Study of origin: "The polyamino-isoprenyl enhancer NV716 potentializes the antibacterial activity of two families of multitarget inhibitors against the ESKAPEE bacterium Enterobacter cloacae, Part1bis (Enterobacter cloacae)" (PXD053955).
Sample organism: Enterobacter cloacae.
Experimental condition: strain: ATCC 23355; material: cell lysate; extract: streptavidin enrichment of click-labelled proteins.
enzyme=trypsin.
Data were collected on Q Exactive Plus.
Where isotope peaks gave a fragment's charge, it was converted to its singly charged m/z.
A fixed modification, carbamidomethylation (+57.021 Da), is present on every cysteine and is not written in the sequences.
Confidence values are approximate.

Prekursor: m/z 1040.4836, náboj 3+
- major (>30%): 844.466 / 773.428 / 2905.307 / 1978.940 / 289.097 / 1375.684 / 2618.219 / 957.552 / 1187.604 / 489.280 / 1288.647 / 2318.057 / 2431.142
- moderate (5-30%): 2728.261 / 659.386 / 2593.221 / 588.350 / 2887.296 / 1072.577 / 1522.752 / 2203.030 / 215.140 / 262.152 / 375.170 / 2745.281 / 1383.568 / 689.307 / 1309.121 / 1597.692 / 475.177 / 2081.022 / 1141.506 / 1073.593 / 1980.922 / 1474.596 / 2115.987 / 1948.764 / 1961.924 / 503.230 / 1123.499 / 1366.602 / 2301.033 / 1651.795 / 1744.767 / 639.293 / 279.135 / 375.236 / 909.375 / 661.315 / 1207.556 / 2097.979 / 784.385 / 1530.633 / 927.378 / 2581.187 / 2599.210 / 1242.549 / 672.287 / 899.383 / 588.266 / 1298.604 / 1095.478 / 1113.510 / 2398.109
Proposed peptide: TICQWIDSHPETEFSTDDLANAVNISR (99%)
Elemental formula: C133H203N37O48S
Calculated mass: 3118.4302 Da
Intensity explained: 82%
Bond coverage: 22 of 26
Source protein: Transcriptional regulatory protein (dcuR, A0A7H8UF63)
Position in protein: 166-192
Neutral mass: 3118.429 Da
Residues the ladder does not order: T1-I2, P10-T12, S26-R27
Fragment annotation:
- b2, 215.140
- y2, 262.152
- CQ internal, 289.097
- b3, 375.170
- y3, 375.236
- CQW internal, 475.177
- y4, 489.280
- b4, 503.230
- ICQW internal, 588.266
- y5, 588.350
- y6, 659.386
- a5, 661.315
- b5-NH3, 672.287
- b5, 689.307
- y7, 773.428
- b6-H2O, 784.385
- y8, 844.466
- y9, 957.552
- y10, 1072.577
- a9, 1113.510
- b9-H2O, 1123.499
- b9, 1141.506
- y11, 1187.604
- y22-NH3²⁺, 1207.556
- y12, 1288.647
- y23²⁺, 1309.121
- y13, 1375.684
- y14, 1522.752
- b13, 1597.692
- y15, 1651.795
- b14, 1744.767
- y18-NH3, 1961.924
- y18, 1978.940
- y19-H2O, 2097.979
- y19, 2115.987
- y20, 2203.030
- y21-NH3, 2301.033
- y21, 2318.057
- y22, 2431.142
- y23-H2O, 2599.210
- y24-NH3, 2728.261
- y24, 2745.281
- y25-H2O, 2887.296
- y25, 2905.307